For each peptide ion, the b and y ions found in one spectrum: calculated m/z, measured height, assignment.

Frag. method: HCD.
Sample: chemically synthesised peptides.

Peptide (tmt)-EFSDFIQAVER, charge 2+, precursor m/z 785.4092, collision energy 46
175.119 (62)[y1+] 304.162 (5)[y2+] 358.208 (1)[y6++] 359.213 (32)[b1+] 403.230 (4)[y3+]
474.267 (7)[y4+] 506.281 (11)[b2+] 593.313 (7)[b3+] 602.326 (4)[y5+] 708.340 (100)[b4+]
715.410 (3)[y6+] 855.409 (41)[b5+] 862.478 (17)[y7+] 968.493 (10)[b6+] 977.505 (1)[y8+]
1064.537 (2)[y9+] 1096.551 (3)[b7+] 1211.605 (2)[y10+] 1395.699 (1)[b10+]

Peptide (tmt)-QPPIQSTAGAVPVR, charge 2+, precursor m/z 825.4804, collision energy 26
175.119 (6)[y1+] 358.229 (100)[b1+] 371.240 (7)[y3+] 455.282 (5)[b2+] 598.367 (2)[y6+]
646.870 (86)[y13++] 665.418 (2)[b4+] 669.404 (1)[y7+] 857.484 (3)[y9+] 985.543 (4)[y10+]
1098.627 (1)[y11+] 1180.652 (2)[b10+] 1195.679 (6)[y12+] 1279.721 (6)[b11+] 1292.732 (71)[y13+]

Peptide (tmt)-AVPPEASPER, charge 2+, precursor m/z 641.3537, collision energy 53
175.119 (36)[y1+] 301.207 (100)[b1+] 304.162 (2)[y2+] 400.276 (50)[b2+] 401.214 (10)[y3+]
488.246 (3)[y4+] 497.328 (2)[b3+] 559.283 (11)[y5+] 688.326 (3)[y6+] 723.424 (3)[b5+]
785.379 (5)[y7+] 882.432 (4)[y8+]

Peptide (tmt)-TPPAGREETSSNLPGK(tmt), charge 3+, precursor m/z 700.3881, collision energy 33
265.679 (23)[y3++] 322.221 (2)[y4++] 331.218 (100)[b1+] 376.276 (8)[y1+] 405.245 (7)[b6++]
433.297 (8)[y2+] 469.766 (4)[b7++] 530.350 (83)[y3+] 534.288 (14)[b8++] 584.812 (3)[b9++]
596.361 (3)[b4+] 628.328 (2)[b10++] 643.434 (7)[y4+] 653.382 (1)[b5+] 671.844 (4)[b11++]
728.865 (22)[b12++] 752.402 (1)[y12++] 757.477 (3)[y5+] 785.407 (21)[b13++] 787.920 (2)[y13++]
833.934 (1)[b14++] 836.447 (6)[y14++] 844.509 (2)[y6+] 862.444 (1)[b15++] 884.973 (81)[y15++]
931.541 (2)[y7+] 1032.589 (3)[y8+]

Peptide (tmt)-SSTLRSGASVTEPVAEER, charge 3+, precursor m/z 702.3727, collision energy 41
175.119 (99)[y1+] 304.162 (92)[y2+] 317.202 (8)[b1+] 350.685 (6)[y6++] 387.737 (12)[b5++]
404.234 (9)[b2+] 431.253 (1)[b6++] 433.204 (7)[y3+] 459.764 (2)[b7++] 495.283 (5)[b8++]
504.241 (19)[y4+] 505.282 (28)[b3+] 538.799 (22)[b9++] 588.333 (20)[b10++] 603.310 (10)[y5+]
618.366 (21)[b4+] 638.857 (31)[b11++] 700.362 (100)[y6+] 703.378 (100)[b12++] 744.376 (3)[y14++]
751.904 (34)[b13++] 801.438 (21)[b14++] 829.405 (14)[y7+] 836.957 (12)[b15++] 894.958 (4)[y17++]
901.478 (18)[b16++] 930.453 (27)[y8+] 966.000 (6)[b17++] 989.558 (2)[b8+] 1029.521 (7)[y9+]
1076.590 (2)[b9+] 1116.553 (8)[y10+] 1175.658 (2)[b10+] 1187.590 (2)[y11+] 1244.612 (7)[y12+]
1331.644 (10)[y13+] 1405.748 (6)[b12+]

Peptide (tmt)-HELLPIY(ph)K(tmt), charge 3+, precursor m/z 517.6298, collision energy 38
248.639 (8)[b2++] 305.182 (10)[b3++] 361.724 (2)[b4++] 366.698 (15)[y3++] 367.229 (11)[b1+]
376.276 (12)[y1+] 410.250 (1)[b5++] 415.225 (100)[y4++] 496.272 (49)[b2+] 609.356 (54)[b3+]
619.305 (46)[y2+] 722.440 (23)[b4+] 732.389 (18)[y3+] 829.442 (17)[y4+]